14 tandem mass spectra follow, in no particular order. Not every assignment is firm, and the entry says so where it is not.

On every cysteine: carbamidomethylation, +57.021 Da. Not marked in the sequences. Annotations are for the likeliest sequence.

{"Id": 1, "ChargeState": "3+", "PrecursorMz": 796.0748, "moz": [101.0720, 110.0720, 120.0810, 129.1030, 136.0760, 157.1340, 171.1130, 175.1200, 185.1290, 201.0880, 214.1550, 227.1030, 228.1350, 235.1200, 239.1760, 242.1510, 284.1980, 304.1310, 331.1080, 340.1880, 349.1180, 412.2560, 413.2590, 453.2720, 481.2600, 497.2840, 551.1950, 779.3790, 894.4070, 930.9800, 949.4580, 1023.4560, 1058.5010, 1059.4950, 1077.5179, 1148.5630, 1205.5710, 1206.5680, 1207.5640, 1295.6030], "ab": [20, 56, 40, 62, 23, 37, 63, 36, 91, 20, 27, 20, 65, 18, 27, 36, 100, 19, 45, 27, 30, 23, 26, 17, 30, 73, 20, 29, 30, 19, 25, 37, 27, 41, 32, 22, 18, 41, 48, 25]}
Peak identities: 101.0720 -> a1 | 110.0720 -> imm. H | 120.0810 -> imm. F | 136.0760 -> imm. Y | 175.1200 -> y1 | 214.1550 -> a2 | 242.1510 -> b2 | 340.1880 -> int. PEL | 453.2720 -> int. PELL | 481.2600 -> b8-NH3++ | 779.3790 -> y7 | 894.4070 -> y8 | 930.9800 -> y17++ | 1023.4560 -> y9 | 1295.6030 -> y12
Best hit: QLFHPELLISGKEDAANNYAR, probability 90%

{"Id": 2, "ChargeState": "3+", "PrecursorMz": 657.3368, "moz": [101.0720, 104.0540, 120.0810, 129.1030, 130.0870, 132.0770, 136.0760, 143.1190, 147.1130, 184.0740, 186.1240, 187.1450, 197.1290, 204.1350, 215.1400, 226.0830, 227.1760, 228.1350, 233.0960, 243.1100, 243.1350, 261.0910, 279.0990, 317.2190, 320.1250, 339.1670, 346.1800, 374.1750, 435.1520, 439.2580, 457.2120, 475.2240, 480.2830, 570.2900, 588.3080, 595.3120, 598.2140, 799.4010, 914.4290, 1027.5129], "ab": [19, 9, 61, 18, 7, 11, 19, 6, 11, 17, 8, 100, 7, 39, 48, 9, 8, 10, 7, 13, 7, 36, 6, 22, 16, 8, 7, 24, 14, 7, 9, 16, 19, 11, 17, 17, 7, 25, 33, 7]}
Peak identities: 101.0720 -> imm. Q | 104.0540 -> imm. M | 120.0810 -> imm. F | 129.1030 -> y1-H2O | 130.0870 -> y1-NH3 | 136.0760 -> imm. Y | 147.1130 -> y1 | 186.1240 -> y2-H2O | 187.1450 -> a2 | 197.1290 -> b2-H2O | 204.1350 -> y2 | 215.1400 -> b2 | 227.1760 -> int. LL | 228.1350 -> int. LN | 233.0960 -> int. ME-CO | 243.1100 -> int. NQ | 243.1350 -> int. EL | 261.0910 -> int. ME | 279.0990 -> int. DY | 317.2190 -> y3 | 320.1250 -> int. DGF | 346.1800 -> b3 | 374.1750 -> int. LME | 435.1520 -> int. DGFD | 457.2120 -> b4-H2O | 475.2240 -> b4 | 480.2830 -> y4 | 588.3080 -> b5 | 595.3120 -> y5 | 799.4010 -> y7 | 914.4290 -> y8 | 1027.5129 -> y9
Best hit: TLMELLNQLDGFDYLGK, probability 99%

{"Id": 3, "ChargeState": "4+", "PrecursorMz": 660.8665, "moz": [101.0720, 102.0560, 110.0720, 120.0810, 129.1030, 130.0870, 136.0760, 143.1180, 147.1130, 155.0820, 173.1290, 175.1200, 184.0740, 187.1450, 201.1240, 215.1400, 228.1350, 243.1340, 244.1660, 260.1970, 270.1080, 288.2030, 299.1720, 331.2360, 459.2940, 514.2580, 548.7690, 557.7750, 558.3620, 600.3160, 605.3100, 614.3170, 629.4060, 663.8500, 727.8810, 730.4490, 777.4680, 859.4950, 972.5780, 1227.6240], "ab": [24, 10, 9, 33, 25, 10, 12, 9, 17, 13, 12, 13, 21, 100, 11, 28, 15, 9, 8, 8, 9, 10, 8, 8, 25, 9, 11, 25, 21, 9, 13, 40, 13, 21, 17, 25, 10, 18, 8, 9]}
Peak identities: 101.0720 -> imm. Q | 102.0560 -> imm. E | 129.1030 -> y1-H2O | 130.0870 -> y1-NH3 | 147.1130 -> y1 | 155.0820 -> int. PG | 173.1290 -> int. IS-CO | 187.1450 -> a2 | 201.1240 -> int. IS | 215.1400 -> b2 | 228.1350 -> int. VQ | 243.1340 -> int. LE | 260.1970 -> y2 | 270.1080 -> int. PGD | 299.1720 -> int. AVGA | 331.2360 -> y3 | 459.2940 -> y5 | 558.3620 -> y6 | 629.4060 -> y7 | 730.4490 -> y8 | 859.4950 -> y9 | 972.5780 -> y10
Best hit: TIPGDKKGESDISIVQLETAVGAAIK, probability 90%

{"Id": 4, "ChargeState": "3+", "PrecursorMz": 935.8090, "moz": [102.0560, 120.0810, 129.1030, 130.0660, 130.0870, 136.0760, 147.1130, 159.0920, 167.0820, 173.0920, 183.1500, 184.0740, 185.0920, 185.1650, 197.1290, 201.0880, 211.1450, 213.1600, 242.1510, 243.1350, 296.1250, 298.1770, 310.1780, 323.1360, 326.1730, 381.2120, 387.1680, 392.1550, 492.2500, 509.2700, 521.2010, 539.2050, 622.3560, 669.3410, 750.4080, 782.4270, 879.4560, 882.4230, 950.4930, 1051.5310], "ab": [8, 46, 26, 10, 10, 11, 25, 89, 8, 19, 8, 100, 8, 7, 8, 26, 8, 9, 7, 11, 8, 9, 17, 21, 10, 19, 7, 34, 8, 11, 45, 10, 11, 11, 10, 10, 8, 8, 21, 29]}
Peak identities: 102.0560 -> imm. E | 129.1030 -> y1-H2O | 130.0870 -> y1-NH3 | 136.0760 -> imm. Y | 147.1130 -> y1 | 159.0920 -> imm. W | 167.0820 -> int. PS-H2O | 173.0920 -> a2 | 185.0920 -> int. PS | 185.1650 -> int. LV-CO | 201.0880 -> b2 | 213.1600 -> int. LV | 242.1510 -> int. QI | 243.1350 -> int. LE | 298.1770 -> int. PSL | 310.1780 -> y2 | 381.2120 -> y3 | 387.1680 -> b3 | 492.2500 -> y4-NH3 | 509.2700 -> y4 | 622.3560 -> y5 | 669.3410 -> int. PSLLEE | 750.4080 -> y6 | 879.4560 -> y7 | 950.4930 -> y8 | 1051.5310 -> y9
Best hit: AEWPSLLEELVSTGELTAEQIQAYK, probability 90%

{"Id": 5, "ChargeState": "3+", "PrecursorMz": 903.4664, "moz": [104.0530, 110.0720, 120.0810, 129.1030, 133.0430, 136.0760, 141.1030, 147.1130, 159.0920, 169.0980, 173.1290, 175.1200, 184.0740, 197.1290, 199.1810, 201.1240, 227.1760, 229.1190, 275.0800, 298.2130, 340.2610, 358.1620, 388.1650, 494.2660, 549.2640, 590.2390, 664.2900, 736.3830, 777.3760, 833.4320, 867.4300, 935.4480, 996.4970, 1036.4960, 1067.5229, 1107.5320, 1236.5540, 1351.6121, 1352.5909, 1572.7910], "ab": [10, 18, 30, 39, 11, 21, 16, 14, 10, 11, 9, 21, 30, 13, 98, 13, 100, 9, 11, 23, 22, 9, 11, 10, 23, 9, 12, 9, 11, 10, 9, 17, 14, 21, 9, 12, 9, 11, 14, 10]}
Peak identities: 104.0530 -> imm. M | 129.1030 -> y1-H2O | 133.0430 -> imm. C(cam) | 147.1130 -> y1 | 199.1810 -> a2 | 227.1760 -> b2 | 298.2130 -> b3 | 388.1650 -> int. CNI | 494.2660 -> y4 | 867.4300 -> y7
Best hit: IIAMCNIAGKPVICATQMLESM[Oxidation]IK, probability 90%

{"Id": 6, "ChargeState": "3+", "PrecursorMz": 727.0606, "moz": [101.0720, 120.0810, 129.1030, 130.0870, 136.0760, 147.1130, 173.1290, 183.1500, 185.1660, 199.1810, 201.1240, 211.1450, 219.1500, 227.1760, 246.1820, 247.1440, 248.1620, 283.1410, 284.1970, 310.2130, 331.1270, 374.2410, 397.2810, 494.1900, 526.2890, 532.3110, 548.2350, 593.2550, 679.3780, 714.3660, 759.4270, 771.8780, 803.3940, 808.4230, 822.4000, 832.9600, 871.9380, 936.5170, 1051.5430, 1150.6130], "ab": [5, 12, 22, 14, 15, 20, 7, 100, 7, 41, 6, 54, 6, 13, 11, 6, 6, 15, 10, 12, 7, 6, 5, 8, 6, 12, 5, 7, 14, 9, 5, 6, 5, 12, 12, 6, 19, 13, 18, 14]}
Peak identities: 120.0810 -> imm. F | 129.1030 -> y1-H2O | 130.0870 -> y1-NH3 | 136.0760 -> imm. Y | 147.1130 -> y1 | 173.1290 -> int. VT-CO | 183.1500 -> int. LP-CO | 199.1810 -> a2 | 201.1240 -> int. VT | 211.1450 -> int. LP | 227.1760 -> b2 | 246.1820 -> y2 | 310.2130 -> int. PIV | 331.1270 -> int. TDN | 374.2410 -> y4 | 494.1900 -> int. TDNY | 526.2890 -> int. PIVTD | 532.3110 -> y6 | 679.3780 -> y7 | 714.3660 -> y13++ | 771.8780 -> y14++ | 808.4230 -> y8 | 822.4000 -> y15++ | 871.9380 -> y16++ | 936.5170 -> y9 | 1051.5430 -> y10 | 1150.6130 -> y11
Best hit: LLPIVTDNYVDKEFGTGAVK, probability 99%

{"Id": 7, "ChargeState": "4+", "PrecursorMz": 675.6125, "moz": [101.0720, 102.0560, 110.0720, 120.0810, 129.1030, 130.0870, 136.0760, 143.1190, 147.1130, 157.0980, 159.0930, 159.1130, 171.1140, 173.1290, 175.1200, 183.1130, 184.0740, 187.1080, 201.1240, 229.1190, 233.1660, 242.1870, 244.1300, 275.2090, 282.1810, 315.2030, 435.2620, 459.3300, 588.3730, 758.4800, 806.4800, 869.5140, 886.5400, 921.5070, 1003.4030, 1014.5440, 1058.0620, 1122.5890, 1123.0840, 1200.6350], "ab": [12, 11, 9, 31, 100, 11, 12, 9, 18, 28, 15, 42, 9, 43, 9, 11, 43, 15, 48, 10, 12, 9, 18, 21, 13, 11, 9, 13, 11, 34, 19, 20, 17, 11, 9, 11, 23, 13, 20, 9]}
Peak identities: 101.0720 -> imm. Q | 102.0560 -> imm. E | 129.1030 -> y1-H2O | 130.0870 -> y1-NH3 | 143.1190 -> int. GL-CO | 147.1130 -> y1 | 157.0980 -> int. VG | 159.0930 -> imm. W | 159.1130 -> int. SV-CO | 171.1140 -> int. GL | 173.1290 -> a2 | 183.1130 -> b2-H2O | 187.1080 -> int. SV | 201.1240 -> b2 | 229.1190 -> int. VE | 242.1870 -> int. LK | 244.1300 -> int. SVG | 275.2090 -> y2 | 282.1810 -> b3-H2O | 435.2620 -> y8-NH3++ | 459.3300 -> y4 | 588.3730 -> y5 | 758.4800 -> y7 | 806.4800 -> y14++ | 869.5140 -> y8-NH3 | 886.5400 -> y8 | 921.5070 -> y16++ | 1014.5440 -> y17++ | 1058.0620 -> y18++ | 1122.5890 -> y19++ | 1123.0840 -> y19++ iso1 | 1200.6350 -> y21++
Best hit: ISVGVESWDDLRDDLIQGLEALKK, probability 99%

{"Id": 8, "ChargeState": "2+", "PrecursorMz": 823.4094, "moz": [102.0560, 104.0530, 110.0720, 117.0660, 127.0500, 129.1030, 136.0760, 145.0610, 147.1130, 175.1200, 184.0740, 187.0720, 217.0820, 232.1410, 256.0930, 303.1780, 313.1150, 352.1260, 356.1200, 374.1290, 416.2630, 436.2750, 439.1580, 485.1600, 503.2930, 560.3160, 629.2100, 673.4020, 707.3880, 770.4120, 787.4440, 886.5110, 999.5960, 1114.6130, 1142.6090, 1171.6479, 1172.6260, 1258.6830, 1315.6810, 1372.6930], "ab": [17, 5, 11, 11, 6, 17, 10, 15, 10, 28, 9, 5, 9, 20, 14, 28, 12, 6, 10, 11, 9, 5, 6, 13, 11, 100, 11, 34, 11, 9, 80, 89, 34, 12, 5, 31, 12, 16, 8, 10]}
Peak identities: 102.0560 -> imm. E | 117.0660 -> a2 | 127.0500 -> b2-H2O | 145.0610 -> b2 | 175.1200 -> y1 | 187.0720 -> int. EG | 217.0820 -> int. SE | 232.1410 -> y2 | 256.0930 -> b3-H2O | 303.1780 -> y3 | 313.1150 -> b4-H2O | 416.2630 -> y4 | 503.2930 -> y5 | 560.3160 -> y6 | 629.2100 -> b8-H2O | 673.4020 -> y7 | 770.4120 -> y8-NH3 | 787.4440 -> y8 | 886.5110 -> y9 | 999.5960 -> y10 | 1114.6130 -> y11 | 1171.6479 -> y12 | 1258.6830 -> y13 | 1315.6810 -> y14
Best hit: GSEGGSGDIVNIGSIAGR, probability 99%

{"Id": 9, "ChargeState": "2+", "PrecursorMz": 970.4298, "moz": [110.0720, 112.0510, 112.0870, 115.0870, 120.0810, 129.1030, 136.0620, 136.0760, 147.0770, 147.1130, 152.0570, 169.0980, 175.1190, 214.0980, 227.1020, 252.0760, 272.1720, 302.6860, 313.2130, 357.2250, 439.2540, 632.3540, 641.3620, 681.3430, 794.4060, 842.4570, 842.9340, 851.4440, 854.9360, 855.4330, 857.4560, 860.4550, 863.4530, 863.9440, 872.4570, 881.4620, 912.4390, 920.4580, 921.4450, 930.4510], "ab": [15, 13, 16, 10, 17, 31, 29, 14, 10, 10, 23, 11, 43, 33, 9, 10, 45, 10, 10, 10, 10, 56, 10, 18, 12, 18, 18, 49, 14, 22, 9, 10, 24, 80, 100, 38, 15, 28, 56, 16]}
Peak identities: 112.0870 -> imm. R-NH3 | 120.0810 -> imm. F | 175.1190 -> y1 | 313.2130 -> b2 | 439.2540 -> b4-H3PO4 | 921.4450 -> precursor-H3PO4++
Best hit: RRGS[Phospho]SNVSGVSS[Phospho]GFLNR, probability 10%; or RRGS[Phospho]S[Phospho]NVSGVSSGFLNR, probability 10%; or RRGS[Phospho]SNVSGVS[Phospho]SGFLNR, probability 5%; or RRGS[Phospho]SNVS[Phospho]GVSSGFLNR, probability 5%
Positional isomers that this scan does not fully resolve.

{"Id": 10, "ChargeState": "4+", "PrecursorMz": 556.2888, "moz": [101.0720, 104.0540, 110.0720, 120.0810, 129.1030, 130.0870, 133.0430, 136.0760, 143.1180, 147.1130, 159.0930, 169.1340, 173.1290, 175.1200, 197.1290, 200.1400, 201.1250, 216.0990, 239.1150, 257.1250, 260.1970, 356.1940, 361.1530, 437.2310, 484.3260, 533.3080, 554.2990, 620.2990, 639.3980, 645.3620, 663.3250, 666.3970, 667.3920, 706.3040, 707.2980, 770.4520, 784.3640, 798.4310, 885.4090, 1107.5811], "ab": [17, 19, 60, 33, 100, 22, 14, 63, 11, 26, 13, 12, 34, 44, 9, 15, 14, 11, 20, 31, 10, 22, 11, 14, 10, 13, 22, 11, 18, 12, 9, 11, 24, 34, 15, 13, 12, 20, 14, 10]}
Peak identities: 104.0540 -> imm. M | 129.1030 -> y1-H2O | 130.0870 -> y1-NH3 | 133.0430 -> imm. C(cam) | 136.0760 -> imm. Y | 147.1130 -> y1 | 216.0990 -> int. GGT | 554.2990 -> b5 | 639.3980 -> a6 | 663.3250 -> y12++ | 667.3920 -> b6 | 706.3040 -> y6 | 798.4310 -> b7
Best hit: VNRPSIMVYGGTIKPGCNMK, probability 90%

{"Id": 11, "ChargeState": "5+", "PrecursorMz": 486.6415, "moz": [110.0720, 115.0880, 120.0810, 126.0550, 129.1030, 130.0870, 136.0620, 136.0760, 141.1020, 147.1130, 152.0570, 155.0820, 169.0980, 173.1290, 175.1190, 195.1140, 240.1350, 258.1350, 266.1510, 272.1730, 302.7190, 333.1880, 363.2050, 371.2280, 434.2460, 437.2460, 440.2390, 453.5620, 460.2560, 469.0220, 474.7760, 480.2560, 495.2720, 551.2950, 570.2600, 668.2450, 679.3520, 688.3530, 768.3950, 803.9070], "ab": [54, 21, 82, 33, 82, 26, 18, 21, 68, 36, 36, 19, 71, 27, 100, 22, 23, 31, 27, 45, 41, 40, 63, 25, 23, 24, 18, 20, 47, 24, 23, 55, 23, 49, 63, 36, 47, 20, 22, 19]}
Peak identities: 110.0720 -> imm. H | 120.0810 -> imm. F | 141.1020 -> a2 | 169.0980 -> b2 | 175.1190 -> y1 | 240.1350 -> int. PAA | 266.1510 -> b3 | 363.2050 -> b4 | 440.2390 -> y3 | 460.2560 -> b5 | 688.3530 -> y5 | 768.3950 -> y13-H3PO4++ | 803.9070 -> y14-H3PO4++
Best hit: APPPPPPAAPPRT[Phospho]PTTDTFHQR, probability 55%; or APPPPPPAAPPRTPT[Phospho]TDTFHQR, probability 15%; or APPPPPPAAPPRTPTT[Phospho]DTFHQR, probability 15%
Positional isomers that this scan does not fully resolve.

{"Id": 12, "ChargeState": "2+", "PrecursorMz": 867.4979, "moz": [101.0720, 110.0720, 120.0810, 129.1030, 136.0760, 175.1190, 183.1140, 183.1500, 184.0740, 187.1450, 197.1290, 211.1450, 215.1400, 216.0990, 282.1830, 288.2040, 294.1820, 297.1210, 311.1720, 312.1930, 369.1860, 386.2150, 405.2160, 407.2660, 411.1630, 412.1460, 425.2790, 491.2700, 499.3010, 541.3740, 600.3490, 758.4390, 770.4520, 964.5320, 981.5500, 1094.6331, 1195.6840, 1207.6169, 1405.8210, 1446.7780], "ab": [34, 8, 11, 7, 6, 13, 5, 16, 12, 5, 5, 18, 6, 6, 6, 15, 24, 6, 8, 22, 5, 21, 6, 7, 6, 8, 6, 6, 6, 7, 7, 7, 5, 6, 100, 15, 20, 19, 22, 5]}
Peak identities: 101.0720 -> imm. Q | 175.1190 -> y1 | 183.1140 -> b2-H2O | 183.1500 -> int. PL-CO | 187.1450 -> int. LT-CO | 197.1290 -> int. LT-H2O | 211.1450 -> int. PL | 215.1400 -> int. LT | 216.0990 -> int. SQ | 294.1820 -> int. PLT-H2O | 311.1720 -> b3-H2O | 312.1930 -> int. PLT | 369.1860 -> y3-NH3 | 386.2150 -> y3 | 425.2790 -> int. PLTL | 499.3010 -> y4 | 600.3490 -> y5 | 758.4390 -> y14-H2O++ | 770.4520 -> y7 | 981.5500 -> y9 | 1094.6331 -> y10 | 1195.6840 -> y11 | 1405.8210 -> y13
Best hit: LSQPLTLPNGLTLPNR, probability 99%

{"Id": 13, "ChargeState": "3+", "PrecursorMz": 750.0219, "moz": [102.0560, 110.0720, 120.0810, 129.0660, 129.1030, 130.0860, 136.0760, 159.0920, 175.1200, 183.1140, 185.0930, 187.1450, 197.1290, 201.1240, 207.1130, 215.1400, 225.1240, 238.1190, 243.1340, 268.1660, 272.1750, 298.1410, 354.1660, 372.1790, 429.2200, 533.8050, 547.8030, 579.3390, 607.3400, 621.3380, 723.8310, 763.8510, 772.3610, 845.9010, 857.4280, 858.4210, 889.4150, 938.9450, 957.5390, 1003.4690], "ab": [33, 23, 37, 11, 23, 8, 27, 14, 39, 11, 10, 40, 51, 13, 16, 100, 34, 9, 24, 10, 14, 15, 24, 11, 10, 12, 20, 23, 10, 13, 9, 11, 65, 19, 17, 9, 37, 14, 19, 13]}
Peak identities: 102.0560 -> a1 | 120.0810 -> imm. F | 136.0760 -> imm. Y | 175.1200 -> y1 | 185.0930 -> int. PS | 215.1400 -> a2 | 225.1240 -> b2-H2O | 243.1340 -> b2 | 354.1660 -> b3-H2O | 372.1790 -> b3 | 429.2200 -> y6++ | 579.3390 -> y4 | 723.8310 -> y12++ | 763.8510 -> y13-NH3++ | 772.3610 -> y13++ | 845.9010 -> y14++ | 857.4280 -> y6 | 889.4150 -> b8 | 938.9450 -> y16++ | 1003.4690 -> y17++
Best hit: EIEVSFPSASQTDYDFTRR, probability 99%

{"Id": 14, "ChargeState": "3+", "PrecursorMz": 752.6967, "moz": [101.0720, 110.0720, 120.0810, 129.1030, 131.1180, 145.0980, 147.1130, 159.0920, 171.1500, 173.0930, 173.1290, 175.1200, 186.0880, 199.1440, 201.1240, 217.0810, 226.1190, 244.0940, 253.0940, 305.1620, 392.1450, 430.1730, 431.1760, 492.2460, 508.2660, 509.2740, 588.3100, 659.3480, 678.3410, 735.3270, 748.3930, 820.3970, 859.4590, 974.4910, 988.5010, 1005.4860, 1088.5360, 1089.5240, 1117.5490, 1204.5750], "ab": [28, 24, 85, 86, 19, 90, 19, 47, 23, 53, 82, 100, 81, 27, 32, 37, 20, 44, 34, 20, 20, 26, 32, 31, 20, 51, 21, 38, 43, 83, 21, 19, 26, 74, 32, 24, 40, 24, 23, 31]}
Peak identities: 101.0720 -> imm. Q | 120.0810 -> imm. F | 145.0980 -> a2 | 173.0930 -> b2 | 175.1200 -> y1 | 392.1450 -> int. DFE | 748.3930 -> y6 | 820.3970 -> y13++ | 974.4910 -> y8 | 1088.5360 -> y9
Best hit: TASEIDFEFKNPESEKTQR, probability 90%

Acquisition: The sample was obtained from Neurospora crassa. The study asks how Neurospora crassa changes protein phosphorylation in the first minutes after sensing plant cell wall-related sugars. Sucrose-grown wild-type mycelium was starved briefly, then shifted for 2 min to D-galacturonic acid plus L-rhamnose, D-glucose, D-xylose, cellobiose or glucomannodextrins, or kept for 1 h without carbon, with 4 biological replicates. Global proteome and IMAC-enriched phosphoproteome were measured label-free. Digested with trypsin. The experiment used Q Exactive as its mass spectrometer.